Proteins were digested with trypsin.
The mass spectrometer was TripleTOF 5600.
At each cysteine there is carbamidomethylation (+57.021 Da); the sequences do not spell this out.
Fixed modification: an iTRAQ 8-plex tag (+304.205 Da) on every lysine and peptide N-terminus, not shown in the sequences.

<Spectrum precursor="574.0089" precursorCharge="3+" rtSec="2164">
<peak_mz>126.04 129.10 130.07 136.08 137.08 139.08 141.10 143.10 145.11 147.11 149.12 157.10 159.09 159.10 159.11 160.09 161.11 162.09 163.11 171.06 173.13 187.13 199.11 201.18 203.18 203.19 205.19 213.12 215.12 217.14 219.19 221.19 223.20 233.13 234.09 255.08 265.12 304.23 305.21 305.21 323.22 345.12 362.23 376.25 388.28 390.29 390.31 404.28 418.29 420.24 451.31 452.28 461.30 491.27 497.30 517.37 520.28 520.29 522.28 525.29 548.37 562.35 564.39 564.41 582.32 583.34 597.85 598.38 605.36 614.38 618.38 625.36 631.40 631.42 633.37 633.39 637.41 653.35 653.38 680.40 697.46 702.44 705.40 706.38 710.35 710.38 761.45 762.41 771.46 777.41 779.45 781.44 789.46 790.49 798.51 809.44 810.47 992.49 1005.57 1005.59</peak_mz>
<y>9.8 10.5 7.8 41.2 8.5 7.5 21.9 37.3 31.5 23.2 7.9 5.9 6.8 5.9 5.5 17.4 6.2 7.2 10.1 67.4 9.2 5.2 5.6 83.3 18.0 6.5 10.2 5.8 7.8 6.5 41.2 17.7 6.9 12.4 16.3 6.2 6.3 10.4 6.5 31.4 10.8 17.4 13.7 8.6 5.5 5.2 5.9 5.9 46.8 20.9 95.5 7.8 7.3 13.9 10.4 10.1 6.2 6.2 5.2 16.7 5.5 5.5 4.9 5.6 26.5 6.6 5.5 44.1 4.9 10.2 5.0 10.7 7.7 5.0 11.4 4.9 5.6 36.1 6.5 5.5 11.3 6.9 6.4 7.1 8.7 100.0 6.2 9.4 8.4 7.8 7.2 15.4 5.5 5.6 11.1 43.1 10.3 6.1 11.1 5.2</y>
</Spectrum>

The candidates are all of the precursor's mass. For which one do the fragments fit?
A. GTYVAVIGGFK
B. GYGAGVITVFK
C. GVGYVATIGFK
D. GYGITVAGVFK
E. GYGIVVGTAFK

The answer is B. The counts of b and y ions that match are 3 for A, 10 for B, 4 for C, 6 for D and 5 for E.

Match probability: 99%
Peaks accounted for: 451.31 is y1, 598.38 is y2, 697.46 is y3, 798.51 is y4, 362.23 is b1, 525.29 is b2, 582.32 is b3, 653.35 is b4, 710.38 is b5, 809.44 is b6, 1005.57 is b8-H2O, 497.30 is a2, 625.36 is a4, 781.44 is a6, 136.08 is imm(Y), 305.21 is tag ion